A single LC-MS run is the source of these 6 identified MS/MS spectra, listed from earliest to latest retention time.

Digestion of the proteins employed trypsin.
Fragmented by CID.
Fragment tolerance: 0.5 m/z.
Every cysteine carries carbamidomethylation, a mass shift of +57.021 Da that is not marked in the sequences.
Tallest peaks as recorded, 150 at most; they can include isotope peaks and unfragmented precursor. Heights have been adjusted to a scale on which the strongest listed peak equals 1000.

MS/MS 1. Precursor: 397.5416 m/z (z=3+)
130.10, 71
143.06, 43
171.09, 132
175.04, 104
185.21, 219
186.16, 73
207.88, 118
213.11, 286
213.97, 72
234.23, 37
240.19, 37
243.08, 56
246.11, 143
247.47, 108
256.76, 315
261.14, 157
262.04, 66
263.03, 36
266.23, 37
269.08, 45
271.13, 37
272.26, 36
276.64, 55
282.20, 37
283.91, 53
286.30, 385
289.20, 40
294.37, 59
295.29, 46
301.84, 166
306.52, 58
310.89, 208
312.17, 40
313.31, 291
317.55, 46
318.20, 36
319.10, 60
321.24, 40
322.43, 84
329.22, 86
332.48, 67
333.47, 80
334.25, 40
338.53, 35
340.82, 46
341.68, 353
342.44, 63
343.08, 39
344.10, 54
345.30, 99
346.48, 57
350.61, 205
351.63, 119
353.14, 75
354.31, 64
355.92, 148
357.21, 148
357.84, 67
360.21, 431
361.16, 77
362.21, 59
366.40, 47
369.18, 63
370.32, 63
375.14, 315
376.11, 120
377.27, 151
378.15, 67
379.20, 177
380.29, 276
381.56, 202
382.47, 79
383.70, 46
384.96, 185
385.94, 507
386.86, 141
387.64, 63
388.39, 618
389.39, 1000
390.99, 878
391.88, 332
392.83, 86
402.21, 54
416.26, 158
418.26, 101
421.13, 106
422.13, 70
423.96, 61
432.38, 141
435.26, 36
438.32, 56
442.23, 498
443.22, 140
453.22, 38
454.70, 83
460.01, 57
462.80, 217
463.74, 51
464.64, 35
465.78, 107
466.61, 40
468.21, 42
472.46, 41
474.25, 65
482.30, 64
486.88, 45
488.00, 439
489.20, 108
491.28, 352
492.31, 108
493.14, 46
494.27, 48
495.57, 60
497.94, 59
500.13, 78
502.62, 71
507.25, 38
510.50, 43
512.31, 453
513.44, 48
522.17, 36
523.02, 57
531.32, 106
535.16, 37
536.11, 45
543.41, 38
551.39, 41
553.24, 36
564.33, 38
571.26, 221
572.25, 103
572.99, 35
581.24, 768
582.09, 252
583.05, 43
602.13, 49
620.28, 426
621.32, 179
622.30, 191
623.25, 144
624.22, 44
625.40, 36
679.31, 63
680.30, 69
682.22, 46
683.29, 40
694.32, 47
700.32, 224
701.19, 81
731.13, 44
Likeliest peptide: KAEIEEMVNK
Confidence: near certain, 99%
PTMs: none; Precursor error: +1.4 ppm; Bond coverage: 6 of 9; Neutral mass: 1189.603 Da
Fragment matches: 442.23 = b4 | 360.21 = y3 | 620.28 = y5 | 286.30 = b5^2 | 341.68 = b6-H2O^2 | 491.28 = y4 | 375.14 = y6^2 | 700.32 = b6 | 571.26 = b5 | 310.89 = y5^2 | 350.61 = b6^2 | 621.32 = y5 13C | 416.26 = b7^2 | 261.14 = y2 | 246.11 = y4^2 | 443.22 = b4 13C | 492.31 = y4 13C | 465.78 = b8^2 | 572.25 = b5 13C | 329.22 = b3 | 701.19 = b6 13C | 361.16 = y3 13C

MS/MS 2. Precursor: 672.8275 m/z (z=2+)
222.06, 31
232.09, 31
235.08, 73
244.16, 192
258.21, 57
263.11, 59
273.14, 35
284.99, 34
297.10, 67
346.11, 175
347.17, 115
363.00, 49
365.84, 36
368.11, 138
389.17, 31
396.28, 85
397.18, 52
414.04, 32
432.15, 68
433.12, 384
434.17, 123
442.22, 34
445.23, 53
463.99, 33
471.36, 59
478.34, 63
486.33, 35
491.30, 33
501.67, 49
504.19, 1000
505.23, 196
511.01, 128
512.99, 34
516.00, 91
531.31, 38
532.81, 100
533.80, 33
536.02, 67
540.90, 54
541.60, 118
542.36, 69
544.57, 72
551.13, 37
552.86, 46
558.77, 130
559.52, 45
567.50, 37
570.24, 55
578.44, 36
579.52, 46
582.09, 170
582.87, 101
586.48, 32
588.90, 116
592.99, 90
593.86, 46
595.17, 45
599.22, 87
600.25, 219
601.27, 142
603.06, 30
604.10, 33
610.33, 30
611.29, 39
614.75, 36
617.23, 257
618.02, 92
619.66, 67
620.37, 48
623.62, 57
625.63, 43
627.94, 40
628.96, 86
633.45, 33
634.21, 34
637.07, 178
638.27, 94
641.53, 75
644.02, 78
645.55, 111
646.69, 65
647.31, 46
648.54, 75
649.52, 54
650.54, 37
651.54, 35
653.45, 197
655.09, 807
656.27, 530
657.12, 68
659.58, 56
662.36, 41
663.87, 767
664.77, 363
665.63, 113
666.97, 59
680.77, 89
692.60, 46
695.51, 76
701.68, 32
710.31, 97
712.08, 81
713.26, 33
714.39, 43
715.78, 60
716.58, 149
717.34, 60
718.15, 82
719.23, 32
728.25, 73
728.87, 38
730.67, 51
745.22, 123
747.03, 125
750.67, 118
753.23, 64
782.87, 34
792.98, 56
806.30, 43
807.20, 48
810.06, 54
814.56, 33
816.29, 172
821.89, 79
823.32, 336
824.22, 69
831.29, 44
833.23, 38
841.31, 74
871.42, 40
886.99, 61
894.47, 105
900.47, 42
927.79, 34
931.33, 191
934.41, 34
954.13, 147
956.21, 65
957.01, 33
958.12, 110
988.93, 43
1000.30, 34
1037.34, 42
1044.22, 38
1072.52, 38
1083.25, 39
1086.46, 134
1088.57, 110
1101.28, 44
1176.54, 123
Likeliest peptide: EQGVDAQIASGGGR
Confidence: near certain, 99%
PTMs: none; Precursor error: -1.9 ppm; Bond coverage: 8 of 13; Neutral mass: 1343.640 Da
Fragment matches: 504.19 = y6 | 663.87 = p-H2O^2 | 433.12 = y5 | 823.32 = b8-H2O | 617.23 = y7 | 600.25 = b6 or y7-NH3 | 505.23 = y6 13C | 931.33 = y10 | 346.11 = y4 | 816.29 = y9 | 582.09 = b6-H2O | 745.22 = y8 | 434.17 = y5 13C | 710.31 = b7-H2O | 599.22 = y7-H2O or y13-H2O^2 | 841.31 = b8 | 297.10 = b3-H2O | 414.04 = b4 | 232.09 = y2

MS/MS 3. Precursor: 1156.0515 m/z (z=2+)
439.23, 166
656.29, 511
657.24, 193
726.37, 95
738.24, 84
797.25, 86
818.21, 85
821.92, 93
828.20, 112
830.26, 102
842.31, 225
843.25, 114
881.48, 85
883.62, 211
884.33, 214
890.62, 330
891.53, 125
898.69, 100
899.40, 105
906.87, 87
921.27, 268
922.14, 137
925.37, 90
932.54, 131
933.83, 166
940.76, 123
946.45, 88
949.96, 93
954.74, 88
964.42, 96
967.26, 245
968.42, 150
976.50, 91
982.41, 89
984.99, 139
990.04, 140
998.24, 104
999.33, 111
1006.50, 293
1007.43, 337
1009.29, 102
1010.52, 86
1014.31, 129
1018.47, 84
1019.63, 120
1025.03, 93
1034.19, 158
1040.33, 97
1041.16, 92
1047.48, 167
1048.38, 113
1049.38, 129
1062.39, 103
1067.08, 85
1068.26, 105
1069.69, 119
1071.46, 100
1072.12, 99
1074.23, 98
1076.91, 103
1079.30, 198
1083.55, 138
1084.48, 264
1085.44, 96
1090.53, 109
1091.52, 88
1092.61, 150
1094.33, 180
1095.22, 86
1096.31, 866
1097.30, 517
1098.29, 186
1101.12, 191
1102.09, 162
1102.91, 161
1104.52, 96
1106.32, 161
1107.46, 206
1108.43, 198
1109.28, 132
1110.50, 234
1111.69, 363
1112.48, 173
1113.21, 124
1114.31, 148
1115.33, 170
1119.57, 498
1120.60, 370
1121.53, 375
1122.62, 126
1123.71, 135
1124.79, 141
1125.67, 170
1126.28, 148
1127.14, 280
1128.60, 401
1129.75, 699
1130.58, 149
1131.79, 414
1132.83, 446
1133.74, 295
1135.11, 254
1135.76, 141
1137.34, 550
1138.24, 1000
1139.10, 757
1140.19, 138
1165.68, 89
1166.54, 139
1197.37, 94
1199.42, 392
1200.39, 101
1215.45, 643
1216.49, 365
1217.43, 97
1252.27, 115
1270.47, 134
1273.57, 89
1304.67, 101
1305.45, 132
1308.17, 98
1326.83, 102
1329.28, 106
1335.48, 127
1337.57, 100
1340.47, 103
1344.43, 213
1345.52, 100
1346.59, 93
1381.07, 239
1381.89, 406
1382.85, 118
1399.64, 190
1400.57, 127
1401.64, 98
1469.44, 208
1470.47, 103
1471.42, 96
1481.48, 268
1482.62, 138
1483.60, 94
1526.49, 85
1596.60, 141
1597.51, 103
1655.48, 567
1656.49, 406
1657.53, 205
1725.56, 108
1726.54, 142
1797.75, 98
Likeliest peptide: VNQMIEDHEPFEGEPLLDAK
Confidence: near certain, 99%
PTMs: none; Precursor error: +2.0 ppm; Bond coverage: 9 of 19; Neutral mass: 2310.088 Da
Fragment matches: 1096.31 = b9 | 1215.45 = y11 | 1655.48 = b14 | 1097.30 = b9 13C | 656.29 = y6 | 1656.49 = b14 13C | 1216.49 = y11 13C | 1481.48 = y13 | 967.26 = b8 | 842.31 = y8 | 1344.43 = y12 | 1469.44 = b12 | 1079.30 = b9-NH3 | 657.24 = y6 13C | 968.42 = b8 13C | 1726.54 = y15 13C | 1596.60 = y14 | 1482.62 = y13 13C | 843.25 = y8 13C | 1725.56 = y15 | 1068.26 = a9 | 1597.51 = y14 13C | 1340.47 = b11 | 1470.47 = b12 13C | 830.26 = b7 | 1345.52 = y12 13C | 1526.49 = b13

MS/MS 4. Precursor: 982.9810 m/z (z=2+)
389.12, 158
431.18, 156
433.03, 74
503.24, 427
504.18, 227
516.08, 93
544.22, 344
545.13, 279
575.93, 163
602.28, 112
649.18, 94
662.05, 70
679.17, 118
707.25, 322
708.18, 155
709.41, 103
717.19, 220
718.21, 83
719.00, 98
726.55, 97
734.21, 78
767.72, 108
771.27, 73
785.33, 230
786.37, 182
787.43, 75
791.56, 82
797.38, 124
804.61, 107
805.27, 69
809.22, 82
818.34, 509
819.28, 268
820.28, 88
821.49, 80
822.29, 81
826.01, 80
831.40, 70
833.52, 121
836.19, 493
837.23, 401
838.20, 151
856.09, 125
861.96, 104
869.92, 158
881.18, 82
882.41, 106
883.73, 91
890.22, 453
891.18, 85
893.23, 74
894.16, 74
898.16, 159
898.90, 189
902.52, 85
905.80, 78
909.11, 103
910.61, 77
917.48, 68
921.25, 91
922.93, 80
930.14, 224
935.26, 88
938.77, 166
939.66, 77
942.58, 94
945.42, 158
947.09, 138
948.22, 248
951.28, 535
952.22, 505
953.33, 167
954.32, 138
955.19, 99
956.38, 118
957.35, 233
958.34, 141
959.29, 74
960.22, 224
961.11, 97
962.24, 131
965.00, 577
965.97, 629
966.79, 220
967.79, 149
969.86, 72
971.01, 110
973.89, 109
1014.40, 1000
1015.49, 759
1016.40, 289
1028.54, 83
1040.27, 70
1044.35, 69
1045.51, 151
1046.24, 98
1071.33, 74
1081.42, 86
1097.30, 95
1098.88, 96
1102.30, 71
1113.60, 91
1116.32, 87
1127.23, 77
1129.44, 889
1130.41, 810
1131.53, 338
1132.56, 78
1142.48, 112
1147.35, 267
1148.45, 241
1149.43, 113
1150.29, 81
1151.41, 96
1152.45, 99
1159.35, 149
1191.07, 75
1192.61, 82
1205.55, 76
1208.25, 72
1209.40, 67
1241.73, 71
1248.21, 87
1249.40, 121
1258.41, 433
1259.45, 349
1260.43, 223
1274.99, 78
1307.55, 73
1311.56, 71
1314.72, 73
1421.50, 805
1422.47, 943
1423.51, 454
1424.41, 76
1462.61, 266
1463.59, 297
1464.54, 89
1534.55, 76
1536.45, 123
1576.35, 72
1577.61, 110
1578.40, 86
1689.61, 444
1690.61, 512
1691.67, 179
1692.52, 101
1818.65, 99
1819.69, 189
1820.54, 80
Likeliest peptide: GIEMIYEDPVTDVNIEK
Confidence: near certain, 99%
PTMs: none; Precursor error: +1.3 ppm; Bond coverage: 14 of 16; Neutral mass: 1963.947 Da
Fragment matches: 1014.40 = y9 | 1129.44 = y10 | 1421.50 = y12 | 1015.49 = y9 13C | 951.28 = b8 | 1690.61 = b15 13C | 818.34 = y7 | 836.19 = b7 | 1689.61 = b15 | 1258.41 = y11 | 503.24 = y4 | 1259.45 = y11 13C | 544.22 = b5 | 707.25 = b6 | 1463.59 = b13 13C | 819.28 = y7 13C | 1147.35 = b10 | 1462.61 = b13 | 1148.45 = b10 13C | 717.19 = y6 | 389.12 = y3 | 431.18 = b4 | 708.18 = b6 13C | 833.52 = y14^2 | 679.17 = a6 | 602.28 = y5 | 973.89 = p-H2O^2 | 767.72 = y13^2 | 1818.65 = b16 | 516.08 = a5 | 718.21 = y6 13C | 1534.55 = y13 | 917.48 = y8

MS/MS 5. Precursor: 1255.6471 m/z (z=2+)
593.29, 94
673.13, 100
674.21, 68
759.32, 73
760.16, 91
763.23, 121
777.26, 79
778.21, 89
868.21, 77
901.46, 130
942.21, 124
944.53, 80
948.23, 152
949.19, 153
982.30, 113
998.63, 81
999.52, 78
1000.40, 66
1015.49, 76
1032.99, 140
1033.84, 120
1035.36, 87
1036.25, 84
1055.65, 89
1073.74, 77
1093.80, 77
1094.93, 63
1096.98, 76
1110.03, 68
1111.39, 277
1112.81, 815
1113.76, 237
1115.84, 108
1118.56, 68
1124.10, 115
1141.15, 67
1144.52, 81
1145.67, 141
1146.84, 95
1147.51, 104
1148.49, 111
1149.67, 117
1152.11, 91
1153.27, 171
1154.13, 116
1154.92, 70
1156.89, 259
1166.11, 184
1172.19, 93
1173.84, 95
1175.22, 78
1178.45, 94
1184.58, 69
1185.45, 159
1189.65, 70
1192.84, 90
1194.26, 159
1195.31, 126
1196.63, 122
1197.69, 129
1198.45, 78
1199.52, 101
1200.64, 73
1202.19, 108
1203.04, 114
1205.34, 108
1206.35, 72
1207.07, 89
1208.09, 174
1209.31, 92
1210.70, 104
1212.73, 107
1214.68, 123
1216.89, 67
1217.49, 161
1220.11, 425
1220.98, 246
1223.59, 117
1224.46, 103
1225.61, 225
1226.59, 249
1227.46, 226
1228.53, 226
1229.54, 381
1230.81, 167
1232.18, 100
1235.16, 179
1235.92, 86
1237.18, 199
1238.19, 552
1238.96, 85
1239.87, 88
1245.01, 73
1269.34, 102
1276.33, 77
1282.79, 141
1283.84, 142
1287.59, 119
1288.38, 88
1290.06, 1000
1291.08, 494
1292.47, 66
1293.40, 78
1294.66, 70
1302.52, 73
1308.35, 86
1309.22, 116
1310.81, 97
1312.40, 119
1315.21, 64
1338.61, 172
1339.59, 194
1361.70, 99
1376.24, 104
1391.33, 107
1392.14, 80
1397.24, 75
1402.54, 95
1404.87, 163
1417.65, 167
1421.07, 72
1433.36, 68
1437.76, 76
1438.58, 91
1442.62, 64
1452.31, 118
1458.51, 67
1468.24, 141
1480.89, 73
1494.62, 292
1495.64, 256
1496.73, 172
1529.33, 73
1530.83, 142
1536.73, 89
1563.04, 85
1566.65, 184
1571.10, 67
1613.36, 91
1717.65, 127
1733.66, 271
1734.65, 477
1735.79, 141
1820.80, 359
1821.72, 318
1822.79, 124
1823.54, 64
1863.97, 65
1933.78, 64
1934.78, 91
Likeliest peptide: YGNIEISPAAGVLNYGQGLFEGLK
Confidence: very likely, 90%
PTMs: none; Precursor error: -2.2 ppm; Bond coverage: 12 of 23; Neutral mass: 2509.280 Da
Fragment matches: 1820.80 = y18 | 1821.72 = y18 13C | 1494.62 = y14 | 1111.39 = y10 | 1733.66 = y17 | 1495.64 = y14 13C | 1225.61 = y11 | 1338.61 = y12 | 948.23 = y9 | 1145.67 = y22^2 | 763.23 = y7 | 673.13 = b6-NH3 | 593.29 = y5 | 1934.78 = y19 13C | 760.16 = b7-NH3 | 777.26 = b7 | 1437.76 = y13 | 759.32 = b7-H2O | 1933.78 = y19

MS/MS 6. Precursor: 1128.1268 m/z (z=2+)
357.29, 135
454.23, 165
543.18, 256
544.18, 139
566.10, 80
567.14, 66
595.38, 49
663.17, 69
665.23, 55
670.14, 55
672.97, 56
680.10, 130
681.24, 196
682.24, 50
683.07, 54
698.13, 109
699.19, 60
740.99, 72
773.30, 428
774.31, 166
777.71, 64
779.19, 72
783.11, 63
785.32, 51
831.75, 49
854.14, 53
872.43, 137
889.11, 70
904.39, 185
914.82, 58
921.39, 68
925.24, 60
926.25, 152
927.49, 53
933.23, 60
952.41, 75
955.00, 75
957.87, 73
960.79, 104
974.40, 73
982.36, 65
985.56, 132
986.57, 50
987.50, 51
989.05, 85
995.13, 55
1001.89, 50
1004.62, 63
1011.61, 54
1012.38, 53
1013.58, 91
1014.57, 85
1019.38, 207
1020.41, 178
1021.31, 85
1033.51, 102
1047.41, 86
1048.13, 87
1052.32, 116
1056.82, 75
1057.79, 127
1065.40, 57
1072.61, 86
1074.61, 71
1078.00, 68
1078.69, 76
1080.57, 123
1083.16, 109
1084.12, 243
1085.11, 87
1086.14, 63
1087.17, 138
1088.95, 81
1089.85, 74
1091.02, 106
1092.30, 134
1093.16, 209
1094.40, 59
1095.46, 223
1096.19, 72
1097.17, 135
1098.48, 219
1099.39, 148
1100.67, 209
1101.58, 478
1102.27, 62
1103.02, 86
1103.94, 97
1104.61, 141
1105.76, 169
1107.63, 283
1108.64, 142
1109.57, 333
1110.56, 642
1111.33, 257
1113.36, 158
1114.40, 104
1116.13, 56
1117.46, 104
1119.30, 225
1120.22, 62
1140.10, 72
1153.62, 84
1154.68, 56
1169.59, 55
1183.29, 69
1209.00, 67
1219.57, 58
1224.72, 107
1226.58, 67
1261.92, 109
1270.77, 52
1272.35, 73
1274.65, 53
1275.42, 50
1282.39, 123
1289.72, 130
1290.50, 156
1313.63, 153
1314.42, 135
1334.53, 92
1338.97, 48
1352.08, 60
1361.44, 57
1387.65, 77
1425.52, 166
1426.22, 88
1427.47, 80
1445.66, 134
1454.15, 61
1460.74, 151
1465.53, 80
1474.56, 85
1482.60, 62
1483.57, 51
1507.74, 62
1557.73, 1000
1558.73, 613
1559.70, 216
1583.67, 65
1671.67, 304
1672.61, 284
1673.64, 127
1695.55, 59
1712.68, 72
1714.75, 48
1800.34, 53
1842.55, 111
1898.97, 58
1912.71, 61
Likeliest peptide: QTLAGLNPFSIQLVTEWPIK
Confidence: near certain, 99%
PTMs: none; Precursor error: +1.3 ppm; Bond coverage: 13 of 19; Neutral mass: 2254.239 Da
Fragment matches: 1557.73 = y13 | 1558.73 = y13 13C | 773.30 = y6 | 1671.67 = y14 | 1672.61 = y14 13C | 543.18 = y4 | 1119.30 = p-H2O^2 | 1095.46 = y9-H2O | 681.24 = b7-NH3 | 774.31 = y6 13C | 454.23 = b5-NH3 | 1113.36 = y9 | 1313.63 = y11 | 1460.74 = y12 | 872.43 = y7 | 357.29 = y3 | 985.56 = y8 | 698.13 = b7 | 1114.40 = y9 13C | 1013.58 = y18^2 | 566.10 = b6-H2O | 1712.68 = b16 | 1226.58 = y10 | 1583.67 = b15 | 1482.60 = b14 | 925.24 = b9-NH3 | 699.19 = b7 13C | 1898.97 = b17 | 670.14 = a7 | 1483.57 = b14 13C | 986.57 = y8 13C | 682.24 = b7-NH3 13C